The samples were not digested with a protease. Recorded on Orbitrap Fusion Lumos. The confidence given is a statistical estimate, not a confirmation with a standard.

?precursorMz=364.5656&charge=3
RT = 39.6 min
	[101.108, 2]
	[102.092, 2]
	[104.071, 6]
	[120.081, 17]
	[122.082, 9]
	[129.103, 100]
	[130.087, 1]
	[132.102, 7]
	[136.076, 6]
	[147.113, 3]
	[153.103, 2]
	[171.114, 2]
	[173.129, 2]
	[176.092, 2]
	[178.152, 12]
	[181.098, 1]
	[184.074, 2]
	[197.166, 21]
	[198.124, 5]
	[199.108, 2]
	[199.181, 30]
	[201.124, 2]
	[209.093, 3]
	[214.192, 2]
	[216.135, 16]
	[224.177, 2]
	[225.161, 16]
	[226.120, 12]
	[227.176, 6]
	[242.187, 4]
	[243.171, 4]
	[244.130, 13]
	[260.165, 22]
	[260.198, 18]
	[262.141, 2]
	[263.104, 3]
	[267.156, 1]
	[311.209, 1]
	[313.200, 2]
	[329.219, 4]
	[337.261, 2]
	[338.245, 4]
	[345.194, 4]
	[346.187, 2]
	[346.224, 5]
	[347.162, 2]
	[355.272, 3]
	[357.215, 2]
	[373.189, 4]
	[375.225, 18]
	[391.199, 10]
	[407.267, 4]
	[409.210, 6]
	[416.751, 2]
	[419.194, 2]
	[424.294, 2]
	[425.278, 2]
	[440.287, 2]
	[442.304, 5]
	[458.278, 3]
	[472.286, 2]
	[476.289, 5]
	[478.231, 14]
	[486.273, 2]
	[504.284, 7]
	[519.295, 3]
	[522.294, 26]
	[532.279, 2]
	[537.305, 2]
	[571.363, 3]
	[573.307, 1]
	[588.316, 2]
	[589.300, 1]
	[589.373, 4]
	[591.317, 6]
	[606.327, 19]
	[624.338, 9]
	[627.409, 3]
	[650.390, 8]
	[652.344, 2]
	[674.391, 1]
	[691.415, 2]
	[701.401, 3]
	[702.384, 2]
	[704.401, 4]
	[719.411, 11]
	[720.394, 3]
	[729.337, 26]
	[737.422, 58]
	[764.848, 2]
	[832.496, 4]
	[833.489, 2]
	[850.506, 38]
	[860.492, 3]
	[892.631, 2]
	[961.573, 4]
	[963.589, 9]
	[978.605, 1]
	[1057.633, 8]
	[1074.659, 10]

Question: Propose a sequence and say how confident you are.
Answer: KLISKFDKL 99%

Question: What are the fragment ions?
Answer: 132.102 = y1 +L, 260.198 = y2 +K, 375.225 = y3 +D, 522.294 = y4 +F, 650.390 = y5 +K, 737.422 = y6 +S, 850.506 = y7 +I, 963.589 = y8 +L, 242.187 = b2 +KL, 355.272 = b3 +I, 442.304 = b4 +S, 832.496 = b7 +KFD, 416.751 = b7(2+), 243.171 = y2-17, 357.215 = y3-18, 504.284 = y4-18, 719.411 = y6-18, 720.394 = y6-17, 224.177 = b2-18, 225.161 = b2-17, 337.261 = b3-18, 338.245 = b3-17, 424.294 = b4-18, 425.278 = b4-17, 472.286 = b8-17(2+), 101.108 = a1, 214.192 = a2, 311.209 = internal-ISK-18, 329.219 = internal-ISK, 391.199 = internal-KFD, 476.289 = internal-ISKF, 478.231 = internal-SKFD, 519.295 = internal-KFDK, 120.081 = imm(F)